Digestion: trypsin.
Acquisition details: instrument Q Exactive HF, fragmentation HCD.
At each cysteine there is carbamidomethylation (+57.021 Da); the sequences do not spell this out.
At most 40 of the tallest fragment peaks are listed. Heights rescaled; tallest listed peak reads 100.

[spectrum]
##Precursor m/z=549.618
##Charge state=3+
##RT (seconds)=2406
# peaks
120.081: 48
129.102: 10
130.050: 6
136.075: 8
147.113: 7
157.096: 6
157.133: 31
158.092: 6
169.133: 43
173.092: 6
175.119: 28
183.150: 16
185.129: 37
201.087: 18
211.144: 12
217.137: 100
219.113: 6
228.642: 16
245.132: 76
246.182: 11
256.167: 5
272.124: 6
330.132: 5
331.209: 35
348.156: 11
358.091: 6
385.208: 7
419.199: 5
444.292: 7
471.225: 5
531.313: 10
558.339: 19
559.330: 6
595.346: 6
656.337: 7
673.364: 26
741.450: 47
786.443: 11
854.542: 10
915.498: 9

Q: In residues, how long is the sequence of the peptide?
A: 15 residues in total.

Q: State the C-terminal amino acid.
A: Arginine, written R.

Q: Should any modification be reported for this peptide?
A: No, none to report.

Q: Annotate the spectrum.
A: 175.119 y1 +R; 331.209 y3 +GV; 444.292 y4 +L; 558.339 y5 +N; 673.364 y6 +D; 786.443 y7 +L; 915.498 y8 +E; 185.129 b2 +LA; 256.167 b3 +A; 385.208 b4 +E; 158.092 y1-NH3; 656.337 y6-NH3; 157.133 a2; 272.124 internal AAE; 330.132 internal AEE; 348.156 internal AEF; 120.081 imm(F)

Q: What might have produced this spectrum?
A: {"LAAEFAEELDNLGVR": 0.99}

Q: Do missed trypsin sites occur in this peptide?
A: None.

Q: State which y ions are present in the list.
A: y1, y3, y4, y5, y6, y7 and y8.

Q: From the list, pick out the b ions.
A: b2, b3 and b4.